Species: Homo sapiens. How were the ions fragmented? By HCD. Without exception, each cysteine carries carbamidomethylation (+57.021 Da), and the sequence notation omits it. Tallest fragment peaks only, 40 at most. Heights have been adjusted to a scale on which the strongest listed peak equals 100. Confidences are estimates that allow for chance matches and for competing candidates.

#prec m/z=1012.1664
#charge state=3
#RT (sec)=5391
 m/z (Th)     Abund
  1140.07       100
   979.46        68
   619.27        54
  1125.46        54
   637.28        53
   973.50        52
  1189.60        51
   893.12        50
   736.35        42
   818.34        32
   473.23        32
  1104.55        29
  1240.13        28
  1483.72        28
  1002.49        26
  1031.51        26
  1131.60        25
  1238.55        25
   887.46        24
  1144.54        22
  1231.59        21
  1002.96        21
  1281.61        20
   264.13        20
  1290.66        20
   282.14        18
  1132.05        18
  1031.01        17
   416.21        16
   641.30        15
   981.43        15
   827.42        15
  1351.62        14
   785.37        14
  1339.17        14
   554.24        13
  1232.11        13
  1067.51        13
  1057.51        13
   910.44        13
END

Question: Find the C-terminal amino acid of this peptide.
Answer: The residue is lysine (K).

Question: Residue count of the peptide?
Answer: The peptide is 29 residues long.

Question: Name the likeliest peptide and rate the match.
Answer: (ac)-VSEPTTVAFDVRPGGVVHSFSHNVGPGDK
Assignment confidence: fairly high, 90%

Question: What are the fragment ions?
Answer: [(416.21, "y4"), (473.23, "y5"), (641.30, "y12++"), (827.42, "b8"), (893.12, "y26+++"), (910.44, "y9"), (973.50, "y19++"), (1031.01, "y20++"), (1031.51, "y20++ isotope"), (1057.51, "y10"), (1104.55, "y21++"), (1140.07, "y22++"), (1144.54, "y11"), (1189.60, "y23++"), (1231.59, "y24-NH3++"), (1232.11, "b23++"), (1240.13, "y24++"), (1281.61, "y12"), (1290.66, "y25++"), (1339.17, "y26++")]